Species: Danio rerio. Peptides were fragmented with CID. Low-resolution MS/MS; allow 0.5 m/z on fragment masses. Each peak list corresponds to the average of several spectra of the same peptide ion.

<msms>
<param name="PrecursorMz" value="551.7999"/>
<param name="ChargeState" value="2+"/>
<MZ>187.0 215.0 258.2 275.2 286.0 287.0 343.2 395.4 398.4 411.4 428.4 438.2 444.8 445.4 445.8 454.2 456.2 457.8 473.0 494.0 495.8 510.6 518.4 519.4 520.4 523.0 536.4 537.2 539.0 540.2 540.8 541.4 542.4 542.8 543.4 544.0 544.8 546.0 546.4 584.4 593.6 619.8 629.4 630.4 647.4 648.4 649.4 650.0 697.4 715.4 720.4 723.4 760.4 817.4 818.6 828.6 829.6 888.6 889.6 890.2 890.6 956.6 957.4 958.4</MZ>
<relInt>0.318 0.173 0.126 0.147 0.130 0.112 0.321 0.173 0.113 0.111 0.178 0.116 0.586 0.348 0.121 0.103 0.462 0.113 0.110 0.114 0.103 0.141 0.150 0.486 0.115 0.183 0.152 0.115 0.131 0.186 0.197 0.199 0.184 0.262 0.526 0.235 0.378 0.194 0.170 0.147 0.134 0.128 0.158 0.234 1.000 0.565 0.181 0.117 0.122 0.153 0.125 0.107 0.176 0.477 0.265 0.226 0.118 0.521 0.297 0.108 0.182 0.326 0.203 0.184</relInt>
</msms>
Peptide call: DVAGIQMLQK
Match probability: 99%
Chemical formula: C47H83N13O15S
Explained intensity: 47%
Cleavages seen: 8 of 9
Protein match: N-acylneuraminate cytidylyltransferase B (cmasb, H9BFW7)
Location: 284-293
Organism: Danio rerio
Assignments: 258.2 a3 or y2-NH3 | 275.2 y2 | 343.2 b4 | 444.8 y8 2+ | 456.2 b5 | 519.4 y4 | 520.4 y4 isotope | 542.8 prec-H2O 2+ | 584.4 b6 | 630.4 y5-NH3 | 647.4 y5 | 697.4 b7-H2O | 715.4 b7 | 760.4 y6 | 817.4 y7 | 818.6 y7 isotope | 828.6 b8 | 829.6 b8 isotope | 888.6 y8 | 889.6 y8 isotope | 956.6 b9 | 957.4 b9 isotope